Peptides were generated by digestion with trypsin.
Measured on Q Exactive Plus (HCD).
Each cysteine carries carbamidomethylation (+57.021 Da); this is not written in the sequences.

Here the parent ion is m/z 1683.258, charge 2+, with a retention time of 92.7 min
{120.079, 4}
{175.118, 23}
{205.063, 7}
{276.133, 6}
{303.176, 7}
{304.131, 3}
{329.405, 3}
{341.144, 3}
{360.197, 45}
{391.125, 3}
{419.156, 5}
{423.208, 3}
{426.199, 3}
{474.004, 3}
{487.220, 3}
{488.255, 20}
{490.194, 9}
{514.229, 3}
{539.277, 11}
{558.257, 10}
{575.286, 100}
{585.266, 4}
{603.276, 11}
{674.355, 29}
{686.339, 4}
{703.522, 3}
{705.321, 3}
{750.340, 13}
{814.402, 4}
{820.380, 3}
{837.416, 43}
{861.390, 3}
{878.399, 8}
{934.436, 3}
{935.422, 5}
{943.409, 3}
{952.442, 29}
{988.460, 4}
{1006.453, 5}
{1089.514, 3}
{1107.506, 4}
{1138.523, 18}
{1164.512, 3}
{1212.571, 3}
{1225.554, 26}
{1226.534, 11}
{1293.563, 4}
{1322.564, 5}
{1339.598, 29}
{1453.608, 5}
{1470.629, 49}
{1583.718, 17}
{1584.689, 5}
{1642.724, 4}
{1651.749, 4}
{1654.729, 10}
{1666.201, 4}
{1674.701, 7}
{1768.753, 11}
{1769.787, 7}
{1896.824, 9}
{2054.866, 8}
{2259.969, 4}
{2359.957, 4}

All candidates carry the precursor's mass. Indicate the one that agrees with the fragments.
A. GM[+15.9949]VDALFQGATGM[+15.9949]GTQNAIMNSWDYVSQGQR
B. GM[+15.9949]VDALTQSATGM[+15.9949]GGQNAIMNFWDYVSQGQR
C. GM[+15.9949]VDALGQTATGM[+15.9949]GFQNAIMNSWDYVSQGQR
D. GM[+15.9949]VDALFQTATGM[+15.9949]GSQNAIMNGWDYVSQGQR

Candidate A: GM[+15.9949]VDALFQGATGM[+15.9949]GTQNAIMNSWDYVSQGQR. How many b and y ions match? 24 for A, 15 for B, 20 for C and 17 for D.

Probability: 99%
Marked peaks:
ion	m/z
Imm-F	120.079
y1	175.118
b2	205.063
a3	276.133
y2	303.176
b3	304.131
y3	360.197
b4	419.156
y4	488.255
b5	490.194
b6-64	539.277
y5-17	558.257
y5	575.286
b6-18	585.266
b6	603.276
y6	674.355
b7	750.340
b8-64	814.402
y7	837.416
b8	878.399
y8-18	934.436
b9	935.422
y8	952.442
b10	1006.453
b11	1107.506
y9	1138.523
y10	1225.554
b13-18	1293.563
y11-17	1322.564
y11	1339.598
y12-17	1453.608
y12	1470.629
y13	1583.718
y30^2	1654.729